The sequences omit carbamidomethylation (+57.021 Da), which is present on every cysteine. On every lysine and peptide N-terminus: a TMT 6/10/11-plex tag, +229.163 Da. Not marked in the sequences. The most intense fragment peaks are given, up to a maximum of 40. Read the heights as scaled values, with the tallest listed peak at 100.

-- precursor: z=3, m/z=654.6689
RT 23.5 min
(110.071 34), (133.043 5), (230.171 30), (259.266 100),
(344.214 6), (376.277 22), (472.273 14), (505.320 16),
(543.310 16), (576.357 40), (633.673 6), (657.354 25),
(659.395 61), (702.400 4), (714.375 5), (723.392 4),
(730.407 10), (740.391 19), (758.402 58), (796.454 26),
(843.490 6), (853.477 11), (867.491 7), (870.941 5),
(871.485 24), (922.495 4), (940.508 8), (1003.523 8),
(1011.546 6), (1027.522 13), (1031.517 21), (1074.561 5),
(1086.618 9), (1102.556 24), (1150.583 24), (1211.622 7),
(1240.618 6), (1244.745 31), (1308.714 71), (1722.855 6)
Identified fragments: y1 376.277; y2 505.320; y3 576.357; y4 723.392; b1 344.214; b2 472.273; b3 543.310; b4 657.354; b5 758.402; b6 871.485; b7 1031.517; b8 1102.556; y4-CH4SO 659.395; y5-CH4SO 796.454; y6-CH4SO 867.491; y7-CH4SO 1027.522; b5-H2O 740.391; b6-H2O 853.477; a5 730.407; a6 843.490; a7 1003.523; a8 1074.561; imm(H) 110.071; imm(C(cam)) 133.043; whole tag 230.171
ID: NQANTICAHM[Oxidation]AEK 99%
PTMs: oxidation on M10 | Molecular formula: C75[13C]8H138N22[15N]2O26S2 | Calculated monoisotopic mass: 1960.9865 Da | Precursor error: -0.8 ppm | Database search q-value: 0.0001 | From protein: Central glycolytic genes regulator (cggR, O32253) | Species: Bacillus subtilis

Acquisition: The biological source of the sample is Bacillus subtilis PY79. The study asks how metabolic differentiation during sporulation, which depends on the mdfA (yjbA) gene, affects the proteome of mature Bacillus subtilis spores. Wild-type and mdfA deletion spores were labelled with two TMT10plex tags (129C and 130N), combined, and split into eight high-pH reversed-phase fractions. Experimental condition: strain: PY79; material: mature spores; extract: high pH reversed-phase peptide fraction; fraction: 3. Digestion protease: trypsin. The mass spectrometer was Orbitrap Fusion.